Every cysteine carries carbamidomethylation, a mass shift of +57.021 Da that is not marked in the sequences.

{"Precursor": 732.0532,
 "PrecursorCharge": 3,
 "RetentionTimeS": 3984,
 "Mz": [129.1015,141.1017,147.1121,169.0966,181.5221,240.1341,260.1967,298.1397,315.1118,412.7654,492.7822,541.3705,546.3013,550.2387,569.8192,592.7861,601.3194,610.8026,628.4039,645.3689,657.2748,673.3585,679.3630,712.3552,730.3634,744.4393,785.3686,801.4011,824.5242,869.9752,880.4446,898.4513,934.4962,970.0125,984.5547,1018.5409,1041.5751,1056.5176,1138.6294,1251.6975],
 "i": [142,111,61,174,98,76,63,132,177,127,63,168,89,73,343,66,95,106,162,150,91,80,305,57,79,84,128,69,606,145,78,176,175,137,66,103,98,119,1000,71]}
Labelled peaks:
147.11: y(1) +K
260.20: y(2) +L
541.37: y(5) +PAL
628.40: y(6) +S
824.52: y(8) +PV
412.77: y(8)^2
984.55: y(9) +C
492.78: y(9)^2
1041.58: y(10) +G
1138.63: y(11) +P
569.82: y(11)^2
869.98: y(16)^2
934.50: y(17)^2 +E
970.01: y(18)^2 +A
1018.54: y(19)^2 +P
679.36: y(19)^3
1056.52: b(10)
129.10: y(1)-H2O
141.10: int(PA-CO)
169.10: int(PA)
298.14: int(PAE)
315.11: int(PGC)
657.27: int(PAETEE)
Peptide call: ASPAETEEKIPGCPVSPALLK
Certainty: near certain
Monoisotopic mass: 2193.1351 Da
Bonds covered: 12 of 20
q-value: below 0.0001
From protein: Ribosomal L1p/L10e family protein (TGME49_314750, A0A125YLK2)
Protein positions: 94-114
Species: Toxoplasma gondii

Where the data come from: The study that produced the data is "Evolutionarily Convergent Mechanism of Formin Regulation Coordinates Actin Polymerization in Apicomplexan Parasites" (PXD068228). The origin of the sample is Toxoplasma gondii ME49. The sample: strain: ME49; extract: in-gel tryptic digest. The digest was prepared with trypsin. The mass spectrometer was Orbitrap Eclipse.